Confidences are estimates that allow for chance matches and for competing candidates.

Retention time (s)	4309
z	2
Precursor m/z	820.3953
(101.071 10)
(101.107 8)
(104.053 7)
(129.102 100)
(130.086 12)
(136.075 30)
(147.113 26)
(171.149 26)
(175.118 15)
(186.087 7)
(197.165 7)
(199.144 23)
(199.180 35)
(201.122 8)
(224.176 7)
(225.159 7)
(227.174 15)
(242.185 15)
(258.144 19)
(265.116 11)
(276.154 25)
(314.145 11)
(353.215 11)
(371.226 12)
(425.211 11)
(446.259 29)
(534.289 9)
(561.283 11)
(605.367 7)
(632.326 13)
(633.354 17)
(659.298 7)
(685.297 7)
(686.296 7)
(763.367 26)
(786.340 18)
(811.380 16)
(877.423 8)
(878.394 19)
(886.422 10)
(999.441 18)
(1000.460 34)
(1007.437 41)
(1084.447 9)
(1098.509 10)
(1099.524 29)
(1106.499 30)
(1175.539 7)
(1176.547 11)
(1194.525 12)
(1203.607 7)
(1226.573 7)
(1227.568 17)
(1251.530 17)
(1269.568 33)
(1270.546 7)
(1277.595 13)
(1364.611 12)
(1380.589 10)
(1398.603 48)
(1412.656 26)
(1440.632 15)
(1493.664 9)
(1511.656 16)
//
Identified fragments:
101.107 a1
104.053 immonium M
129.102 y1-H2O
130.086 y1-NH3
136.075 immonium Y
147.113 y1
224.176 b2-H2O
225.159 b2-NH3
242.185 b2
258.144 y2-H2O
276.154 y2
353.215 b3-H2O
371.226 b3
446.259 y4
534.289 b4
561.283 y5
605.367 a5
632.326 y6
633.354 b5
763.367 y7
811.380 p-H2O 2+
877.423 b7
878.394 y8
1007.437 y9
1106.499 y10
1176.547 b10-H2O
1194.525 b10
1269.568 y11
1380.589 y12-H2O
1398.603 y12
1493.664 b13
Sequences that fit:
#1 KLEYVEDMADGIEK [firm]
Molecular formula: C71H114N16O26S
Monoisotopic mass: 1638.7811 Da
Precursor mass error: -3.1 ppm
Precursor neutral mass: 1638.776 Da
Order taken from the database: K1-L2, G11-I12
Likely also present: LIGQQVNVTMEYSR/2 at m/z 819.42, with y1 175.118, b2 227.174, y3 425.211, y5 685.297, y6 786.340, y10 1226.573

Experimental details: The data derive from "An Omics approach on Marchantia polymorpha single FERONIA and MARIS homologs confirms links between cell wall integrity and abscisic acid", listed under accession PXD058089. Material from Marchantia polymorpha was analysed. Proteins were digested with trypsin. Instrument: Q Exactive Plus (fragmentation by HCD).